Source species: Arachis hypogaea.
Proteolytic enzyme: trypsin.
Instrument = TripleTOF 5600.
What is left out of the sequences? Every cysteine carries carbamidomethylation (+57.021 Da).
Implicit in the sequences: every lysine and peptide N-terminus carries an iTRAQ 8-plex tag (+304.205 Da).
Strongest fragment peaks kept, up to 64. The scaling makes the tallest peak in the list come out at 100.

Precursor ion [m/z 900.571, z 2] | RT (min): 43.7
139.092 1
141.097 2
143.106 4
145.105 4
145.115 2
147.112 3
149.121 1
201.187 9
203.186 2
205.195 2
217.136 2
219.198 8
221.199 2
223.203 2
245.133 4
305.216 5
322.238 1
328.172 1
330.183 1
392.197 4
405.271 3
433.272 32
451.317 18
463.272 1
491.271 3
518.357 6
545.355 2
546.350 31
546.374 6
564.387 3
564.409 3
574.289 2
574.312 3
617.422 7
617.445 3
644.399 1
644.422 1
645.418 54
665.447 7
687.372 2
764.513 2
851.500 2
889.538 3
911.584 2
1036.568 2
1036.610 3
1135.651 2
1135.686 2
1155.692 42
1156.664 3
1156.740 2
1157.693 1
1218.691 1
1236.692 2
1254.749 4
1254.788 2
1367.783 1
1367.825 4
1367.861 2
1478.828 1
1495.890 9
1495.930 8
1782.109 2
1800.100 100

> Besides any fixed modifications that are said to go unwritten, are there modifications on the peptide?
No modification to report.

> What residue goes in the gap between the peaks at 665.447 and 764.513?
The gap comes to 99.066. The residue that fits is valine (V), residue mass 99.068.

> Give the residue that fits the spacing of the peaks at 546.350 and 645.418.
The gap is 99.068, which matches valine (V), residue mass 99.068.

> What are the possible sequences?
{"QLVPFFVTIK": 0.99}

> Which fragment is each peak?
392.20	int PFF
405.27	a1
433.27	b1
451.32	y1
518.36	a2
546.35	b2
564.41	y2
617.42	a3
645.42	b3
665.45	y3
764.51	y4
889.54	b5
911.58	y5
1036.61	b6
1135.69	b7
1155.69	y7
1254.79	y8
1367.86	y9

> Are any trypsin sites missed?
None present.

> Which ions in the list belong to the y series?
y1, y2, y3, y4, y5, y7, y8 and y9.

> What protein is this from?
Enoyl reductase (ER) domain-containing protein (Ahy_B03g067317, A0A445A6F4), residues 281 to 290; it is shared, with other genes numbering 1.

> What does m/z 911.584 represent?
The peak at m/z 911.584 is y5: the last 5 residues (FVTIK), charge 1+.